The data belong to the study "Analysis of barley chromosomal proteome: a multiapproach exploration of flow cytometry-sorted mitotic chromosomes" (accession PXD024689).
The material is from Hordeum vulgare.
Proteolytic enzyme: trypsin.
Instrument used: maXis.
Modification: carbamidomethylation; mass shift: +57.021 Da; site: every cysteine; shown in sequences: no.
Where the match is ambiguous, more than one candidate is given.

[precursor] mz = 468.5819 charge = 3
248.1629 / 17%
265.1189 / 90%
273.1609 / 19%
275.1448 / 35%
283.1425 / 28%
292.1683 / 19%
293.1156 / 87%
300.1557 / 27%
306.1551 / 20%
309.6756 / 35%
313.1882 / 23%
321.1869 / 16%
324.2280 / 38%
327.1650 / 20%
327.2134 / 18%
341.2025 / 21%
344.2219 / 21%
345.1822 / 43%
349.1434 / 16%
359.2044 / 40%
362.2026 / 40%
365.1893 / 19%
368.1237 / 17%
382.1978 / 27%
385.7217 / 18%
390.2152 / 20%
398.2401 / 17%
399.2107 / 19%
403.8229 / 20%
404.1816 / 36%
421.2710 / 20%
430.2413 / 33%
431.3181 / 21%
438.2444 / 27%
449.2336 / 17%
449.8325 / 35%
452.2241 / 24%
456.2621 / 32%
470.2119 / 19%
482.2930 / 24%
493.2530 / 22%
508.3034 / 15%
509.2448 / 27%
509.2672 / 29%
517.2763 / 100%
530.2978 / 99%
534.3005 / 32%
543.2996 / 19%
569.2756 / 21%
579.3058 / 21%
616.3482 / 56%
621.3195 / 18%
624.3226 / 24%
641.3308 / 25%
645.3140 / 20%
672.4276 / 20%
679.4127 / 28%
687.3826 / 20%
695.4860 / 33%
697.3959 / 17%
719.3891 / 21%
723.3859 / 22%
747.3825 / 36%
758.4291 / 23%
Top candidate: SHNLGHAAVSAPSR, near certain, 99%
Modified residues: none | Formula: C58H94N22O19 | Calculated mass: 1402.7066 Da | Mass error: +12.3 ppm | Backbone bonds with an ion: 8 of 13 | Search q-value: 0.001 | Protein match: C3H1-type domain-containing protein (LOC123427992, A0A8I6XDB4) | Position in protein: 72-85 | Species: Hordeum vulgare | Measured neutral mass: 1402.724 Da | Stretches of unproven order: S1-L4, P12-R14
Ions assigned: {"y5+": 517.2763, "y6+": 616.3482, "y3+": 359.2044, "y4+": 430.2413, "y6-NH3++": 300.1557, "b5+": 509.2448, "b4+": 452.2241, "y8+": 758.4291, "y7+": 687.3826}